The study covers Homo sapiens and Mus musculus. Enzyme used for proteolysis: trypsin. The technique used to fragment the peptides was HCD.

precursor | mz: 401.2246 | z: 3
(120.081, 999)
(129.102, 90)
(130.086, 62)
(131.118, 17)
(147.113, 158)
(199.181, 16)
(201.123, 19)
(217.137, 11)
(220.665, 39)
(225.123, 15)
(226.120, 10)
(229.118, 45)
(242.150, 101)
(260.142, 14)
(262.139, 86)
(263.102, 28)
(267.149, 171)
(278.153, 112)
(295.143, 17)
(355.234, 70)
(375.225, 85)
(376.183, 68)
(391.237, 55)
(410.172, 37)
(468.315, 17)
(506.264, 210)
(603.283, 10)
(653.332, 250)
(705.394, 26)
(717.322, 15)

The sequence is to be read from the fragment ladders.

Neutral mass 1200.652 Da (precursor m/z 401.2246, 3+).

y series, reading in from the C-terminus, initial value water plus a proton (19.018):
y1 147.113: +128.095 = K
y2 262.139: +115.026 = D
y3 375.225: +113.086 = L/I
y4 506.264: +131.039 = M
MH+ exceeds the last y ion by 695.40, corresponding to a stretch of undetermined residues

The b series is read from the N-terminus and starts from a proton (1.007):
b2 242.150: +241.143 = a gap that could be L/I + Q
b3 355.234: +113.084 = L/I
b4 468.315: +113.081 = L/I

The complement of y 506.264 lies 228.09 from b 468.315: a gap that could be M + P, or N + N

These steps get as far as [241.143 Da]LL[228.09 Da]MLDK, leaving the gaps open. L = Leu or Ile.

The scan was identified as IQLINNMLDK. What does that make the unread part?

- IQ: calculated 241.143, observed 241.143
- NN: calculated 228.086, observed 228.09
The whole peptide comes to 1200.654 Da, against 1200.652 measured.

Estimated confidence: 0.99
Fragment annotation: 129.102 = y1-H2O; 130.086 = y1-NH3; 147.113 = y1; 225.123 = b2-NH3; 242.150 = b2; 262.139 = y2; 355.234 = b3; 375.225 = y3; 468.315 = b4; 506.264 = y4; 603.283 = y5-NH3; 717.322 = y6-NH3